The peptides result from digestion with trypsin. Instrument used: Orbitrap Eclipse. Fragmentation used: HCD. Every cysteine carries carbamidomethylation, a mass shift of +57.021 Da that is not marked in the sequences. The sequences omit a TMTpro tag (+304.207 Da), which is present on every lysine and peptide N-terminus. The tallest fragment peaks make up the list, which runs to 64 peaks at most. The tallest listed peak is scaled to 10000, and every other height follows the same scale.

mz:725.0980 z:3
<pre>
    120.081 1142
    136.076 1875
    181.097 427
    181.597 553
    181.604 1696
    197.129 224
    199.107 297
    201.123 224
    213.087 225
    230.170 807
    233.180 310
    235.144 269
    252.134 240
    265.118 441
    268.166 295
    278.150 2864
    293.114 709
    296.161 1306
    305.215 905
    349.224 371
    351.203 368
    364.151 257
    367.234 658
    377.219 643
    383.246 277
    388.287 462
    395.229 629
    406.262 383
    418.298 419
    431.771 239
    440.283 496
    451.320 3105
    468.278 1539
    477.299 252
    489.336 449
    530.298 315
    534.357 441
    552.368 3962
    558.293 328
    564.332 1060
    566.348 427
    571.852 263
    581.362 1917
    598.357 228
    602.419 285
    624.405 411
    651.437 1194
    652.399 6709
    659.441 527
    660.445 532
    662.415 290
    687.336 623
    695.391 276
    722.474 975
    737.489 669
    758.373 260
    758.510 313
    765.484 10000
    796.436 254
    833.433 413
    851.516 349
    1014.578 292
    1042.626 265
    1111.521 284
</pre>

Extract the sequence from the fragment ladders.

The neutral mass is 2172.272 Da for the 3+ precursor at m/z 725.0980.

y-ion series, C-terminus onward, starting at 19.018 (water plus a proton):
y1 451.320: +432.302 = K(+304.21)
y2 552.368: +101.048 = T
y3 651.437: +99.069 = V
y4 722.474: +71.037 = A
y5 851.516: +129.042 = E
y6 1014.578: +163.062 = Y
From the last y ion to the whole peptide (MH+): 1158.70 = an unread stretch

From a start of one proton (1.007), the b ions read from the N-terminal end:
b1 468.278: +467.271 = Y with the terminal +304.21
b2 581.362: +113.084 = L/I
b3 652.399: +71.037 = A
b4 765.484: +113.085 = L/I

From b 765.484, y 1014.578 and the neutral mass: 394.22 = an unread stretch

Reading, N- to C-terminus: YLAL<394.22>YEAVTK (unresolved stretches are given as masses). Mass does not tell L from I, so L stands for either.

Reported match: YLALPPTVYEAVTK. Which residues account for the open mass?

PPTV weighs 394.222, for the gap of 394.22.
Peptide mass: 2172.269 Da (calculated).

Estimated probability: 99%
Assigned peaks: 451.320 -> y1; 552.368 -> y2; 651.437 -> y3; 722.474 -> y4; 851.516 -> y5; 1014.578 -> y6; 468.278 -> b1; 581.362 -> b2; 652.399 -> b3; 765.484 -> b4; 534.357 -> y2-H2O; 1042.626 -> b7-H2O; 440.283 -> a1; 624.405 -> a3; 737.489 -> a4; 181.097 -> internal PT-H2O; 199.107 -> internal PT; 201.123 -> internal TV; 265.118 -> internal YE-CO; 278.150 -> internal PPT-H2O; 293.114 -> internal YE; 296.161 -> internal PPT; 364.151 -> internal YEA; 395.229 -> internal PPTV; 558.293 -> internal PPTVY; 687.336 -> internal PPTVYE; 136.076 -> imm(Y); 305.215 -> tag ion